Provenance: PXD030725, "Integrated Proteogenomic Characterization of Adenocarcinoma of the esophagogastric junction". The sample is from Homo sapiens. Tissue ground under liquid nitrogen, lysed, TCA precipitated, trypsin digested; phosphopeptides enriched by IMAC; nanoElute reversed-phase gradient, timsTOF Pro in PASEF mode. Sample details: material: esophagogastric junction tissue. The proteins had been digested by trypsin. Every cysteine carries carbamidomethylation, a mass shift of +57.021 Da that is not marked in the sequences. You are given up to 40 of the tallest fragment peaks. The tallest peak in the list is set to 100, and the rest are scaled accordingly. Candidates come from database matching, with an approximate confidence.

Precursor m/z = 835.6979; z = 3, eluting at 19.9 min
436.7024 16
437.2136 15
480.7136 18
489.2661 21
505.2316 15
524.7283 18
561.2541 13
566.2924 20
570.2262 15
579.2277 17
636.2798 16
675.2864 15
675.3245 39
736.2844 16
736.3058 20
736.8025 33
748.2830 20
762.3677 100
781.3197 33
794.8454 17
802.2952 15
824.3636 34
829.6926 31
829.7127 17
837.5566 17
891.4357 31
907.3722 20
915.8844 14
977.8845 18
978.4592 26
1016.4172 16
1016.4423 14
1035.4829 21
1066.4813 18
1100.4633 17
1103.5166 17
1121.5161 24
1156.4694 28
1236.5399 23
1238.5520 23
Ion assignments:
762.3677: y7
1121.5161: y11
561.2541: y11^2+
1236.5399: y12 +D
675.3245: y13^2+ +L
1156.4694: b10
736.3058: b13^2+ +LDS
915.8844: b17^2+
437.2136: y8-17^2+
480.7136: y9-17^2+
1103.5166: y11-18
570.2262: b10-17^2+
907.3722: b17-17^2+
1100.4633: b21-17^2+
829.6926: parent-18^3+
736.8025: b13^2+ iso1
Proposed peptides: {"HALQNSDCTELDSGSQSGELSNR": "90%"}
Mods: only the fixed ones | Formula: C97H157N33O43S | Error: -4.6 ppm | Share of listed intensity explained: 47% | Bond coverage: 6 of 22 | Residues whose order the peaks leave open: H1-E10, G14-Q16, G18-R23